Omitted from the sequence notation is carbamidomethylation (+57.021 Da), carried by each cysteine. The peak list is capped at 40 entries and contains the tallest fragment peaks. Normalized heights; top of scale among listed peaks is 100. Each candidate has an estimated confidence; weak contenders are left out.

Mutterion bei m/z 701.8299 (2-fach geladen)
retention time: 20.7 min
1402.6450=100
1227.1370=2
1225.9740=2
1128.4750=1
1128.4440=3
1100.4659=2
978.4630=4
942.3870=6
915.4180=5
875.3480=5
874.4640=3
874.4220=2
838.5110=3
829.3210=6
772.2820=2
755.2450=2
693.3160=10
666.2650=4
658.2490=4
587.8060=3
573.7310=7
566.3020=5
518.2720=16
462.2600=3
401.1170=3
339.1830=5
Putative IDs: {"(-17.03)-QCEKENLGWQK": "confident"}
PTMs: cyclisation to pyroglutamate on the N-terminus | Formula: C60H91N17O20S | Calculated monoisotopic mass: 1401.6347 Da | Intensity explained: 71% | Bonds covered: 7 of 10 | Measured neutral mass: 1401.645 Da
Peaks accounted for:
| m/z | ion |
|---|---|
| 401.1170 | b3 |
| 518.2720 | y4 |
| 566.3020 | y9 2+ |
| 658.2490 | b5 |
| 693.3160 | precursor-NH3 2+ |
| 772.2820 | b6 |
| 942.3870 | b8 |
| 1128.4750 | b9 |
| 1402.6450 | precursor |

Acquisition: For digestion, trypsin was used. For these measurements the instrument was Q Exactive.